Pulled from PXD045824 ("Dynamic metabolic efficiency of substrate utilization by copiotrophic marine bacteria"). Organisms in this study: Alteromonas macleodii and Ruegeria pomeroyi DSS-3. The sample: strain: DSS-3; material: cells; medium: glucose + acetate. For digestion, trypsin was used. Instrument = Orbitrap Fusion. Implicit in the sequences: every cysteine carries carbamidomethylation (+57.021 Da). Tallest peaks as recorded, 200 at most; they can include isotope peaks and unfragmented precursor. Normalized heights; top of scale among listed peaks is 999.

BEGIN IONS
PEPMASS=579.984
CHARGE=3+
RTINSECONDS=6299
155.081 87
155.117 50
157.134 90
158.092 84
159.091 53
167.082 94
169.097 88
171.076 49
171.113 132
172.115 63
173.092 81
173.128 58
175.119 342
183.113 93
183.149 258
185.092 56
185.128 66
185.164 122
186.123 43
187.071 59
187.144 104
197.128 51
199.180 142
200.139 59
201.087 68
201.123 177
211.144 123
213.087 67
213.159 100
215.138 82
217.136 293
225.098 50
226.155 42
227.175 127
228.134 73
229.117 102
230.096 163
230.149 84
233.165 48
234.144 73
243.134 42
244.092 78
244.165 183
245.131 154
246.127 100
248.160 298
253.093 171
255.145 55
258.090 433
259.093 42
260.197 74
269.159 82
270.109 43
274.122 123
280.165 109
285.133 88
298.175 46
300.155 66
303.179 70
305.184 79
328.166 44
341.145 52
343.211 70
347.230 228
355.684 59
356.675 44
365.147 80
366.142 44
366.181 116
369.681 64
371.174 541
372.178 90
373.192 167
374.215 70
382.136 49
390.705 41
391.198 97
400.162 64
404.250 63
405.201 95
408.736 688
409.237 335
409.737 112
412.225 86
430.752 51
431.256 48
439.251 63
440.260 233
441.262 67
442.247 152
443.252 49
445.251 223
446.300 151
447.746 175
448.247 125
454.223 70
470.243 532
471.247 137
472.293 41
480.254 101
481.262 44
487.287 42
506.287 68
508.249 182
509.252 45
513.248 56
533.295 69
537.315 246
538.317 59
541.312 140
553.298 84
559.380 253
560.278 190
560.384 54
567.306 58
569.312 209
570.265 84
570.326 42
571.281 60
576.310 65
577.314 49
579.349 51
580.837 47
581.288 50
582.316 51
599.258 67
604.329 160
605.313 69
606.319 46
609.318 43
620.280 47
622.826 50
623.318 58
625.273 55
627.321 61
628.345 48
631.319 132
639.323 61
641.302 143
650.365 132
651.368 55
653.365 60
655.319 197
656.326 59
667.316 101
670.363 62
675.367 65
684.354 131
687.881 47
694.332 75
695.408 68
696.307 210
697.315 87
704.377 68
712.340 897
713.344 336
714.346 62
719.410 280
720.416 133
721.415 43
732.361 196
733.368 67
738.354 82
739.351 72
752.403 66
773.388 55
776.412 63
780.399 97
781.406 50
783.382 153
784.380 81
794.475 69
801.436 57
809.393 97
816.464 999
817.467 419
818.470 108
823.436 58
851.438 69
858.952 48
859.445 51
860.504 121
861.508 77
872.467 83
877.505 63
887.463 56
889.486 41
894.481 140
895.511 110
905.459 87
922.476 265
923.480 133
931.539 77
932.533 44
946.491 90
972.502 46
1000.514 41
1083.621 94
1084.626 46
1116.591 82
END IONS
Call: AALDHFGPLPCLVVTK [confident, 99%]
PTMs: only the fixed ones
Molecular formula: C80H128N20O21S
Bonds covered: 10 of 15
Source protein: MOFRL family protein (SPO2993, Q5LP57)
Assignments:
215.138 y4-NH3++
230.149 y2-H2O
248.160 y2
300.155 ALD internal
328.166 b6++
347.230 y3
356.675 b7++
371.174 LPC internal
372.178 LPC internal isotope
373.192 CLV internal
400.162 DHF internal
405.201 b8++
408.736 y7++
409.237 y7++ isotope
409.737 y7++ 2nd isotope
446.300 y4
470.243 PCLV internal
471.247 PCLV internal isotope
480.254 a5
481.262 a5 isotope
508.249 b5
509.252 b5 isotope
513.248 LDHF internal
559.380 y5
560.384 y5 isotope
569.312 PCLVV internal
627.321 a6
655.319 b6
656.326 b6 isotope
670.363 PCLVVT internal
675.367 y12-H2O++
694.332 b7-H2O
712.340 b7
713.344 b7 isotope
714.346 b7 2nd isotope
719.410 y6
720.416 y6 isotope
721.415 y6 2nd isotope
809.393 b8
816.464 y7
817.467 y7 isotope
818.470 y7 2nd isotope
894.481 a9
922.476 b9
923.480 b9 isotope
1083.621 y10
1084.626 y10 isotope